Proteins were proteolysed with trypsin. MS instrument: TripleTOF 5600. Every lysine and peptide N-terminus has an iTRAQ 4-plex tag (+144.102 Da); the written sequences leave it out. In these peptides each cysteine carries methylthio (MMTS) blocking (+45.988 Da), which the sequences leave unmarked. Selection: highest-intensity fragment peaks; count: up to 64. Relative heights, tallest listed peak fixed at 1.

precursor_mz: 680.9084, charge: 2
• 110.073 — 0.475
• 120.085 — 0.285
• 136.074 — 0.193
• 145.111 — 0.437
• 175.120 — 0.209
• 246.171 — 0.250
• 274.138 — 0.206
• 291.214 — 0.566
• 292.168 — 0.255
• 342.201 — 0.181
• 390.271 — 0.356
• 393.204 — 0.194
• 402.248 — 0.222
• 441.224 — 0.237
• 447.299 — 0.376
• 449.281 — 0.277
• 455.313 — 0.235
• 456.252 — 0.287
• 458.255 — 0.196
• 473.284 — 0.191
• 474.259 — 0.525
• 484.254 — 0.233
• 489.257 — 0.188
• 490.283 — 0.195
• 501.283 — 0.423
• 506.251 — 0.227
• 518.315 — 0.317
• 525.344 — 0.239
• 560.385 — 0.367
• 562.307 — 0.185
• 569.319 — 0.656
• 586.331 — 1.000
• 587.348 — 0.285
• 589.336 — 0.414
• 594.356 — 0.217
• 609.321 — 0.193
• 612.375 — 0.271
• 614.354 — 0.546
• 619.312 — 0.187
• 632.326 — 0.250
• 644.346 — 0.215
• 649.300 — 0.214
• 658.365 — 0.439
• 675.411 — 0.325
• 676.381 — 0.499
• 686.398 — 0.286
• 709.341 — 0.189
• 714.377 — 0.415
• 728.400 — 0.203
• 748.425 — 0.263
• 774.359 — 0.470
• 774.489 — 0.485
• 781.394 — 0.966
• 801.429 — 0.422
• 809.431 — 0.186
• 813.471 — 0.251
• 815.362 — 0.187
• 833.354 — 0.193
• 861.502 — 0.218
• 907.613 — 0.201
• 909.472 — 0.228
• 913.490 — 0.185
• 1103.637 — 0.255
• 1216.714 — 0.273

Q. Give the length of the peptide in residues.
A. It has 10 residues.

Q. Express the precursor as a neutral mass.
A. The expression (m/z − 1.00728) × 2 evaluates to 1359.802 Da.

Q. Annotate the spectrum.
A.
291.214  y1
474.259  b3
774.489  y6
801.429  b6
447.299  y3
560.385  y4
675.411  y5
456.252  b3-H2O
587.348  b4
1103.637  y9

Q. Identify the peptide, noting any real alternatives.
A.
#1 LSELVDLGVK - near certain, 99%

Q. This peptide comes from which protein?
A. Protein RecA (recA, B5EQ47), residues 271 to 280.

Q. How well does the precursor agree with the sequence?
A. The m/z should be 680.9181 in theory, so the error is -14.3 ppm.